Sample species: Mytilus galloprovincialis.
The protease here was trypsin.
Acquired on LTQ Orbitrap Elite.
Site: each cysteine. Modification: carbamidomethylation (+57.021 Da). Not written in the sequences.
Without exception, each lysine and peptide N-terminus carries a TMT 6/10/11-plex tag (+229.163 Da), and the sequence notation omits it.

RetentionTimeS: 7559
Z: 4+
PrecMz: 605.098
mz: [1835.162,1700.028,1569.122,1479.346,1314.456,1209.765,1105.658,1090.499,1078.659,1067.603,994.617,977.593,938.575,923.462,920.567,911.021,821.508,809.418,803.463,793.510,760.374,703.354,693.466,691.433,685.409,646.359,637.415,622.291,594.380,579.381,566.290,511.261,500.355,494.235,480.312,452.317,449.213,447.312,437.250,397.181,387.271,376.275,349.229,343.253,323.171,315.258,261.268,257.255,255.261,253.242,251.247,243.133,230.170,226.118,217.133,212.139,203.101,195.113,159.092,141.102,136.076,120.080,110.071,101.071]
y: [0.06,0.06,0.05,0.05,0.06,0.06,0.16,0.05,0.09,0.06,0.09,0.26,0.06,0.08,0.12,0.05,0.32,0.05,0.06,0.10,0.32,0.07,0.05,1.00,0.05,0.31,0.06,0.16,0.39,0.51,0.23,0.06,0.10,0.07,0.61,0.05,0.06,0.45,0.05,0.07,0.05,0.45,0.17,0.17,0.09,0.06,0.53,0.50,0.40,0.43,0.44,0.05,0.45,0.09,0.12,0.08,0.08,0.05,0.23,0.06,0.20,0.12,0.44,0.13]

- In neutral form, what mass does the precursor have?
  2416.363 Da, found by subtracting 1.00728 from the m/z and multiplying the difference by 4.

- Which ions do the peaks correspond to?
  * 376.275 = y1 +K
* 447.312 = y2 +A
* 594.380 = y3 +F
* 691.433 = y4 +P
* 343.253 = b1 +L
* 480.312 = b2 +H
* 579.381 = b3 +V
* 821.508 = b5 +IE
* 920.567 = b6 +V
* 977.593 = b7 +G
* 1105.658 = b8 +Q
* 315.258 = a1
* 452.317 = a2
* 793.510 = a5
* 195.113 = int(PP)
* 226.118 = int(QP)
* 243.133 = int(IE)
* 323.171 = int(QPP)
* 397.181 = int(PQGN)
* 494.235 = int(PPQGN)
* 622.291 = int(PPQGNQ)
* 101.071 = imm(Q)
* 110.071 = imm(H)
* 120.080 = imm(F)
* 230.170 = whole tag

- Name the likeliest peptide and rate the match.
  LHVIEVGQPPQGNQPFAK (99%)
Probably mixed in: ILGSKEEIGSWGHEYVR (4+, m/z 605.33): y3 437.250, y4 566.290, y5 703.354, y6 760.374, y9 1090.499